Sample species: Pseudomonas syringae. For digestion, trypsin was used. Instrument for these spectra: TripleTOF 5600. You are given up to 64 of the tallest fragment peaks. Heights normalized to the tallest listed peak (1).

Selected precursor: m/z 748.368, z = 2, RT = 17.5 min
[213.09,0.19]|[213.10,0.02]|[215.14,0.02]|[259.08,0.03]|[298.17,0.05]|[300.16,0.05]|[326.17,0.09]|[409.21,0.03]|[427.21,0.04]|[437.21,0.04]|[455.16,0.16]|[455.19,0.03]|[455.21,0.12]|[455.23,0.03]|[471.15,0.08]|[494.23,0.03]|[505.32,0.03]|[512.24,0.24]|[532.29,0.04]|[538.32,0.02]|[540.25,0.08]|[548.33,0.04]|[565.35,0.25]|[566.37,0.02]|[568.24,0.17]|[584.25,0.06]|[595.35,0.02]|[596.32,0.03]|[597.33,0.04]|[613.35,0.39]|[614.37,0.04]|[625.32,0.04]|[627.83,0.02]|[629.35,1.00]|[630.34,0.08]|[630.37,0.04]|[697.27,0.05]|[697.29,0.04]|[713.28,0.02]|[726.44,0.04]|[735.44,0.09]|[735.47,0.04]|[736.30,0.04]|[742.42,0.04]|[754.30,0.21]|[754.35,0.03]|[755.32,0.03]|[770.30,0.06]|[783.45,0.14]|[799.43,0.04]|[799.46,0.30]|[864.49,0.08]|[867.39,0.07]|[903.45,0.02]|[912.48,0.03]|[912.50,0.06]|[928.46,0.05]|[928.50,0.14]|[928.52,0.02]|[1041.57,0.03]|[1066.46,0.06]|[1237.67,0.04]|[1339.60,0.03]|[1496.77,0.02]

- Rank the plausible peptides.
    (pyro)-QMPDLEGLPPM(ox)LR	0.98

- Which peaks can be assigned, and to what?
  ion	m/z
PD internal	213.09
LEG internal	300.16
PDL internal	326.17
b4	455.16
PDLE internal	455.21
LPPM(ox) internal	455.23
PDLEG internal	512.24
y4	532.29
y5-CH4SO	565.35
b5	568.24
PDLEGL internal	625.32
y5	629.35
b6	697.29
b7-H2O	736.30
y6	742.42
b7	754.30
y7	799.46
y8-CH4SO	864.49
b8	867.39
y8	928.50
y9	1041.57

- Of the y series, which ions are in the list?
  y4, y5, y6, y7, y8 and y9.